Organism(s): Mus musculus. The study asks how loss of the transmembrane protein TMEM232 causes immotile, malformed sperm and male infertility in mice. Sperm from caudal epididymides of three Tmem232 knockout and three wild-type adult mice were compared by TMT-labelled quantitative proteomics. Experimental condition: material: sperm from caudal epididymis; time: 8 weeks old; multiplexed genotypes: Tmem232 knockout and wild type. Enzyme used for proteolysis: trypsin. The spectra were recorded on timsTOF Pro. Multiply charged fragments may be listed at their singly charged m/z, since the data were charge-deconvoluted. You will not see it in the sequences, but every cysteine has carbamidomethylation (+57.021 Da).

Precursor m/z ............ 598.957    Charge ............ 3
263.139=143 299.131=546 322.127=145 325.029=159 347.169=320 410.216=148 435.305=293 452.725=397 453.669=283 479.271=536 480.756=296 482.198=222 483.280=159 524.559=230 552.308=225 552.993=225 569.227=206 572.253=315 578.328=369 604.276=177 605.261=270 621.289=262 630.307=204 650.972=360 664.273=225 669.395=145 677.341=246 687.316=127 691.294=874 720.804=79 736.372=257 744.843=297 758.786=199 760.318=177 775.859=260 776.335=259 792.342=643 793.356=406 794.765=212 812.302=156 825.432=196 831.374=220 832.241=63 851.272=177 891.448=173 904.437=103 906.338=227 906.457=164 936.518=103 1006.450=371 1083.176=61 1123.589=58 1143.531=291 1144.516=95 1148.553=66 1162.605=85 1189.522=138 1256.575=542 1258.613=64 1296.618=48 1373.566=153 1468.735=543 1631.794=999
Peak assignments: y5 (604.276), y6 (691.294), y7 (792.342), y9 (1006.450), y10(2+) (572.253), y11 (1256.575), y13 (1468.735), y14 (1631.794), b7 (904.437), b7(2+) (452.725)
Candidate: YYVLLHDVTSGDEQR
Match probability: 99%
Competing matches: none
Elemental formula: C79H119N21O27 | Monoisotopic mass: 1793.8584 Da | Intensity explained: 31% | Bond coverage: 9 of 14 | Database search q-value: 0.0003 | Protein: Trafficking protein particle complex 8 (Trappc8, A0A286YCX6) | Protein's organism: Mus musculus | Stretches of unproven order: V3-L4, G11-R15